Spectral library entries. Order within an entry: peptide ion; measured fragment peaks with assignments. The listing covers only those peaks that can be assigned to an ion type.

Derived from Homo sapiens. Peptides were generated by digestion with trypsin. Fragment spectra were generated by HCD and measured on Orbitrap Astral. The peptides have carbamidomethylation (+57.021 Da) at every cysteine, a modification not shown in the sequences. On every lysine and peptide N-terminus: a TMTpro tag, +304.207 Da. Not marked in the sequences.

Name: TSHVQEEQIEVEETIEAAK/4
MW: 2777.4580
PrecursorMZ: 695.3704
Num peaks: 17
110.071 9 imm H
243.135 11 int IE
305.215 16 tag ion
429.243 16 b5++
451.319 51 y1
522.355 50 y2
593.392 33 y3
622.313 100 b8++
678.854 38 b9++
679.361 53 b9++ iso1
701.427 8 a4
722.436 34 y4
729.420 12 b4
743.374 76 b10++
792.912 17 b11++
972.481 13 b14++
986.522 16 b6
How sure: confident